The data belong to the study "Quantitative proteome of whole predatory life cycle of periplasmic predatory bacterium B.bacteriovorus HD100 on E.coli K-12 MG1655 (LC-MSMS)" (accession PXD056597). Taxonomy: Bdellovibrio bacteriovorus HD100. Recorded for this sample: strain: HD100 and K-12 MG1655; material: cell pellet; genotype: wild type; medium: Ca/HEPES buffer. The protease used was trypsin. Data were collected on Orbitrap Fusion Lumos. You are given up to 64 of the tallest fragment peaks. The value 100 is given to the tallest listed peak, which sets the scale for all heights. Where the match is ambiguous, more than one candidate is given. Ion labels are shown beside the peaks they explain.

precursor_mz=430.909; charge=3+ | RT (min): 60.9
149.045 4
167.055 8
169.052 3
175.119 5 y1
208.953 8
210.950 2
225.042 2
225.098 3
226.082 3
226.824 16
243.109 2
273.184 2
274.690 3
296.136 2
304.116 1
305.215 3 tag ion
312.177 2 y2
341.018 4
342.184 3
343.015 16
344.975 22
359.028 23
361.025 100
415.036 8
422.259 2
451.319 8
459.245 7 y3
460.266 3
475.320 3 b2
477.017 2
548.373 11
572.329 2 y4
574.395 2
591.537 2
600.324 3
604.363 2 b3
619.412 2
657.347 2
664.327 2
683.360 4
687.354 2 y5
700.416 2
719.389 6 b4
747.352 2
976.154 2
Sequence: (tmtpro)-IGEDIFHR (prob. 0.90)
Formula: C52[13C]7H92N14[15N]2O16
Explained intensity: 11%
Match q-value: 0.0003
Taxon: Bdellovibrio bacteriovorus
Precursor neutral mass: 1289.705 Da
Stretches of unproven order: I1-G2